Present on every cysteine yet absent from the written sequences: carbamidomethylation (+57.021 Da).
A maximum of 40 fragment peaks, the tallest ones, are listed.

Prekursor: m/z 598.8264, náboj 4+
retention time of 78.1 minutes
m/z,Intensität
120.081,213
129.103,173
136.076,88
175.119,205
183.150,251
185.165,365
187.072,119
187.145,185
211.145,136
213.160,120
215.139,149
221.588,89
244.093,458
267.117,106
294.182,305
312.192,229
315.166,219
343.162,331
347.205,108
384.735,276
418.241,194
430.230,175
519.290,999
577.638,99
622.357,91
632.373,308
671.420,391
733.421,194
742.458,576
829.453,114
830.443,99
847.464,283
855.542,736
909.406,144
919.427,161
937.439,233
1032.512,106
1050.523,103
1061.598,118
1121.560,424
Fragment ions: [(175.12, "y1"), (347.21, "y3"), (418.24, "y4"), (519.29, "y5"), (632.37, "y6"), (733.42, "y7"), (847.46, "y8"), (1061.60, "y10"), (829.45, "y16++"), (213.16, "b2"), (937.44, "b9"), (1050.52, "b10"), (1121.56, "b11"), (830.44, "b16++"), (919.43, "b9-H2O"), (1032.51, "b10-H2O"), (185.17, "a2"), (183.15, "internal PI-CO"), (187.15, "internal IT-CO"), (211.15, "internal PI"), (215.14, "internal IT"), (294.18, "internal PIT-H2O"), (312.19, "internal PIT"), (430.23, "internal TLNT")]
ID: VIAEHANDSLAPITLNTITAATR, probability 0.99
Formula: C103H174N30O35
Mass error: +0.3 ppm
Bond coverage: 13 of 22
Source protein: Electron transfer flavoprotein subunit alpha, mitochondrial (ETFA, P13804)
Species: Homo sapiens
Neutral mass: 2391.276 Da

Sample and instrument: The origin of the sample is Homo sapiens. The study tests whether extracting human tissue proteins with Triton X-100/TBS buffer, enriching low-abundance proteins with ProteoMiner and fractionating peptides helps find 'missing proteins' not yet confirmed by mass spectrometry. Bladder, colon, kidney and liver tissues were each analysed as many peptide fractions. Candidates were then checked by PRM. Ion dissociation was performed by HCD.